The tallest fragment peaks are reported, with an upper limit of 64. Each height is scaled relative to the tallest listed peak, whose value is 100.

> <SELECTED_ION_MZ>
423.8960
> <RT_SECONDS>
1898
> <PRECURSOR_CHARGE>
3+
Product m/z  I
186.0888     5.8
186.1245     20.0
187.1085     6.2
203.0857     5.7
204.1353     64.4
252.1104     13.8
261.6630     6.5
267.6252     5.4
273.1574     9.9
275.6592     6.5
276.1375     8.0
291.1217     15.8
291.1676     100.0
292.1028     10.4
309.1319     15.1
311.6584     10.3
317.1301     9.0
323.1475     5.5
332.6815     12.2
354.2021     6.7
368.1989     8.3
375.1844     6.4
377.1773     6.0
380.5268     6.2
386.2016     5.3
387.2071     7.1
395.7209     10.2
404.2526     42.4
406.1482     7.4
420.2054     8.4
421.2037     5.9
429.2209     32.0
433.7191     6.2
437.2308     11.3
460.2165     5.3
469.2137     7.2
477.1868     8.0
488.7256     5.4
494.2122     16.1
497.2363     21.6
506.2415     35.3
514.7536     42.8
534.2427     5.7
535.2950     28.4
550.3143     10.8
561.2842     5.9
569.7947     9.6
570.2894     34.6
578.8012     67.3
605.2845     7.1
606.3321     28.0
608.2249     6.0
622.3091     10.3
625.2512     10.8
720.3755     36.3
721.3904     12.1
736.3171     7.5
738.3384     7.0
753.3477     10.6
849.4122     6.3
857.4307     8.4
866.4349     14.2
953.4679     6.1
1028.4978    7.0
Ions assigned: y(2) 204.1353 | y(3) 291.1676 | y(4) 404.2526 | y(5) 535.2950 | y(6) 606.3321 | y(7) 720.3755 | y(8) 857.4307 | y(8) 2+ 429.2209 | y(10) 1028.4978 | y(10) 2+ 514.7536 | y(11) 2+ 578.8012 | y(11) 3+ 386.2016 | b(5) 550.3143 | b(5) 2+ 275.6592 | b(6) 2+ 332.6815 | b(7) 2+ 368.1989 | b(8) 866.4349 | b(8) 2+ 433.7191 | y(2)-H2O 186.1245 | y(2)-NH3 187.1085 | y(3)-H2O 273.1574 | y(9)-H2O 953.4679 | y(10)-NH3 2+ 506.2415 | y(11)-H2O 2+ 569.7947 | y(11)-NH3 2+ 570.2894 | b(8)-NH3 849.4122 | int. NA 186.0888 | int. AM 203.0857 | int. NH 252.1104 | int. GNH 309.1319 | int. NAM 317.1301 | int. HNA 323.1475 | int. KGNH 437.2308
Ranked matches:
* IKGNHNAMLSGK: 0.99
Mods: none; Elemental formula: C53H92N18O16S; Mass error: +0.2 ppm; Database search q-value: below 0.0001

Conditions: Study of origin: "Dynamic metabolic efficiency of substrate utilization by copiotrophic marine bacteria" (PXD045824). Organisms in this study: Alteromonas macleodii and Ruegeria pomeroyi DSS-3. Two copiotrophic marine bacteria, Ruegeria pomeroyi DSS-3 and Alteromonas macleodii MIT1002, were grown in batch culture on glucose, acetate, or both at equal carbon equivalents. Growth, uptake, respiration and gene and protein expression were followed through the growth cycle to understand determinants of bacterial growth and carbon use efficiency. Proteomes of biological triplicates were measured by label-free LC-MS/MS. Sample conditions: strain: DSS-3; material: cells; medium: acetate. The digest was prepared with trypsin. Spectra from Orbitrap Fusion.